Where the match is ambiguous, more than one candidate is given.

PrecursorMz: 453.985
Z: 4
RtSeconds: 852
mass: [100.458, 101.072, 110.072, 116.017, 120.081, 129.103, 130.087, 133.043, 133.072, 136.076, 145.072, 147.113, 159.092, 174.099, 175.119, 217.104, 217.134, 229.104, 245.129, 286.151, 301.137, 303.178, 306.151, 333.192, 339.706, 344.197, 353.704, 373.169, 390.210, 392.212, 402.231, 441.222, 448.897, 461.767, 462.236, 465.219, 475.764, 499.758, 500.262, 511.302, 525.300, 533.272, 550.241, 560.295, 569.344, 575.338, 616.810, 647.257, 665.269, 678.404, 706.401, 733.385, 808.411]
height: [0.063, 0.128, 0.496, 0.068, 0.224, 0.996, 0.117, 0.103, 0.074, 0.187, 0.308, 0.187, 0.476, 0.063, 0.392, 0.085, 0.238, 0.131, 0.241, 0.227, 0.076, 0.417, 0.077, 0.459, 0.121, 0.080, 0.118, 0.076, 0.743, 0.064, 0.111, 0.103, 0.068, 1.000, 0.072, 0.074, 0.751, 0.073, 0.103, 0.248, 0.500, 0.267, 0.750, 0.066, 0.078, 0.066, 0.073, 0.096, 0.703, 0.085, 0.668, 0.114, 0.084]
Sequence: KLGAQAHPFVVDC(+57.02)SQR
Est. probability: 99%
Other possibilities: none
Mods: carbamidomethylation on C13
Intensity explained: 54%
Protein match: Estradiol 17-beta-dehydrogenase 11 (Hsd17b11, Q9EQ06)
Residues whose order the peaks leave open: K1-A6
Annotation: 475.764 (b9²⁺), 550.241 (y4), 390.210 (y3), 665.269 (y5), 706.401 (b7), 525.300 (b10²⁺), 110.072 (H immonium), 303.178 (y2), 175.119 (y1), 245.129 (int(PF)), 217.134 (int(PF-CO)), 286.151 (y2-NH3), 120.081 (F immonium), 101.072 (Q immonium), 353.704 (b7²⁺), 402.231 (b8²⁺), 133.043 (C(cam) immonium), 647.257 (y5-H2O), 678.404 (a7), 344.197 (int(PFV)), 569.344 (b6)

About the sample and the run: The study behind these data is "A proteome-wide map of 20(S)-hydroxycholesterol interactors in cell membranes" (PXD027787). In terms of species, the sample is from Mus musculus. Recorded for this sample: strain: NIH3T3; material: cell lysate; extract: biotinylated 20(S)-hydroxycholesterol probe pulldown. Protein digestion was performed with trypsin. Ions fragmented via HCD.